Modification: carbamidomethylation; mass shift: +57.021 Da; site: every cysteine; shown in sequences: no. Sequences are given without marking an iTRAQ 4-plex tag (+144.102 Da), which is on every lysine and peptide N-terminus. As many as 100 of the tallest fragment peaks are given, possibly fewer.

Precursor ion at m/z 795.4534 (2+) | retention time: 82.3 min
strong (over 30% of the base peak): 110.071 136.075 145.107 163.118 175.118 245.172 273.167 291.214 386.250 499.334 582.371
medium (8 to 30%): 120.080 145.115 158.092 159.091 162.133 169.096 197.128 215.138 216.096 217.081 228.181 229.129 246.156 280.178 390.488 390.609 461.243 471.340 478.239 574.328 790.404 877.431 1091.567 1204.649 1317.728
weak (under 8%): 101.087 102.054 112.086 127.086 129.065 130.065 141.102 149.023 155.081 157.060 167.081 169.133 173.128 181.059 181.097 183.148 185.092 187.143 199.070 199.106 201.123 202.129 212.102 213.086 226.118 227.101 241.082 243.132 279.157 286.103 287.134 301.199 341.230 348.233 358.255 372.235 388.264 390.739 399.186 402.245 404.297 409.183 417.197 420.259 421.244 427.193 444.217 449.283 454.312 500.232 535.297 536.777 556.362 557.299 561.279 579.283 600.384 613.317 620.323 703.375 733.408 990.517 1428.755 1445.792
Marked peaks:
273.167  b1
175.118  y1
386.250  b2
582.371  b4-H2O
245.172  a1
499.334  b3
574.328  y5
877.431  y8
158.092  y1-NH3
471.340  a3
1091.567  y10
790.404  y7
1204.649  y11
461.243  y4
215.138  int(LT)
216.096  int(SQ)
246.156  y2
1317.728  y12
229.129  y2-NH3
197.128  int(LT-H2O)
217.081  int(SE)
990.517  y9
358.255  a2
201.123  int(LS)
173.128  int(LS-CO)
102.054  imm(E)
199.070  int(SE-H2O)
187.143  int(LT-CO)
444.217  y4-NH3
112.086  imm(R-NH3)
600.384  b4
417.197  int(LSSE)
703.375  y6
243.132  int(EL)
557.299  y5-NH3
287.134  int(SQA)
Rank 1: QLLTLSSELSQAR
Probability: 99%
Chemical formula: C65[13C]3H120N19[15N]O23
Monoisotopic mass: 1588.8906 Da
Error: +1.0 ppm
Share of listed intensity explained: 48%
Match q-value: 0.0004
Species: Homo sapiens
Measured neutral mass: 1588.892 Da
Stretches of unproven order: S10-Q11

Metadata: Sample species: Homo sapiens. Conditions of this sample: strain: HCT116; material: cells; health: colorectal cancer; itraq mix: metastatic clone (116, 117) vs non-metastatic parent clone (114, 115). The protease used was trypsin. Spectra were acquired on LTQ Orbitrap Velos.